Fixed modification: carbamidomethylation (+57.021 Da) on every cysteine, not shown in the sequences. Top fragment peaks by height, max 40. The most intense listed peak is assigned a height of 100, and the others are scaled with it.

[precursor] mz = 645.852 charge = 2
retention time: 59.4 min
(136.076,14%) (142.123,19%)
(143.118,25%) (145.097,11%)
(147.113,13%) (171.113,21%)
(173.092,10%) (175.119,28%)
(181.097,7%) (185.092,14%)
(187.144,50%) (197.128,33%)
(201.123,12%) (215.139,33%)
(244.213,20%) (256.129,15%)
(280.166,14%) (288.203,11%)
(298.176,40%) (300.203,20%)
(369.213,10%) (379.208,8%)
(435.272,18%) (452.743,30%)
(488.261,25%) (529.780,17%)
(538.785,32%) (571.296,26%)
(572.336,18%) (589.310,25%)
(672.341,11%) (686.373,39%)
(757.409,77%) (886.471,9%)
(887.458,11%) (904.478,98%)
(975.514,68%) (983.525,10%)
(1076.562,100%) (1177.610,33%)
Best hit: ITTAFANHFLR [0.99]
Mods: none
Formula: C60H91N17O15
Calculated monoisotopic mass: 1289.6881 Da
Share of listed intensity explained: 77%
Backbone bonds with an ion: 10 of 10
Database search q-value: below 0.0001
Precursor neutral mass: 1289.689 Da
Peak annotations:
(136.076,14%) [none] (142.123,19%) [none]
(143.118,25%) [none] (145.097,11%) [int. TA-CO]
(147.113,13%) [none] (171.113,21%) [none]
(173.092,10%) [int. TA] (175.119,28%) [y1]
(181.097,7%) [none] (185.092,14%) [none]
(187.144,50%) [a2] (197.128,33%) [b2-H2O]
(201.123,12%) [none] (215.139,33%) [b2]
(244.213,20%) [none] (256.129,15%) [none]
(280.166,14%) [none] (288.203,11%) [y2]
(298.176,40%) [b3-H2O] (300.203,20%) [none]
(369.213,10%) [b4-H2O] (379.208,8%) [y6++]
(435.272,18%) [y3] (452.743,30%) [y7++]
(488.261,25%) [y8++] (529.780,17%) [y9-H2O++]
(538.785,32%) [y9++] (571.296,26%) [none]
(572.336,18%) [y4] (589.310,25%) [y10++]
(672.341,11%) [none] (686.373,39%) [y5]
(757.409,77%) [y6] (886.471,9%) [none]
(887.458,11%) [y7-NH3] (904.478,98%) [y7]
(975.514,68%) [y8] (983.525,10%) [none]
(1076.562,100%) [y9] (1177.610,33%) [y10]
Likely also present: TCTVSEEFPTITPNQGR, charge 3, m/z 646.31; its peaks: y5 571.296, y6 672.341, y8 886.471, y9 983.525

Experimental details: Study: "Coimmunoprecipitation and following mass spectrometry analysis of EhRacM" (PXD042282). Source organism: Entamoeba histolytica HM-1:IMSS. Experimental condition: strain: HM-1:IMSS; material: trophozoites; genotype: HA-EhRacM overexpression; treatment: DSP crosslinking; medium: BIS medium; extract: anti-HA co-immunoprecipitation eluate. Digest: trypsin. What were the spectra measured on? Orbitrap Fusion Lumos.